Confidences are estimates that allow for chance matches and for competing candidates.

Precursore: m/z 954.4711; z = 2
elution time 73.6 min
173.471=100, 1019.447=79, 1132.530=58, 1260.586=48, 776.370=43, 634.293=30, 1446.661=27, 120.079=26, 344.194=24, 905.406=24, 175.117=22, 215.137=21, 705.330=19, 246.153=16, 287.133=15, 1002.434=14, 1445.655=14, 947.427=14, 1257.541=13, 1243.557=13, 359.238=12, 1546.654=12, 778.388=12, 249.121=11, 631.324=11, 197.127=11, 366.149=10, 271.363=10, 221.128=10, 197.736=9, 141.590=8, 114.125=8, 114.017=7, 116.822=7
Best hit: LTFTGQQINEAAC[+57.0215]DLAR (0.99)
Mods: carbamidomethylation on C13; Molecular formula: C80H130N24O28S; Precursor mass error: +3.6 ppm; Matched intensity: 66%; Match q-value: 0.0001; Neutral mass: 1906.928 Da
Ions assigned: 120.08 imm(F) | 175.12 y1 | 197.13 b2-H2O | 215.14 b2 | 221.13 int. TF-CO | 246.15 y2 | 249.12 int. TF | 287.13 int. TGQ | 344.19 b3-H2O | 359.24 y3 | 634.29 y5 | 705.33 y6 | 776.37 y7 | 905.41 y8 | 1019.45 y9 | 1132.53 y10 | 1243.56 y11-NH3 | 1260.59 y11 | 1445.66 y13

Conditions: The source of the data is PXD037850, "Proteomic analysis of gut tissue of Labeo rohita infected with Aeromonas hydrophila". Taxonomy: Labeo rohita. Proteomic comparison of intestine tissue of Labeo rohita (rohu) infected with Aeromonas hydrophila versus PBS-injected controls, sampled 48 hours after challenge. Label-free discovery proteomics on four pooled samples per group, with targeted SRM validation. Sample conditions: material: intestine tissue; treatment: vehicle (PBS injection); time: 48 hours post infection. Digestion of the proteins employed trypsin. Spectra were acquired by HCD fragmentation; the instrument was Orbitrap Fusion.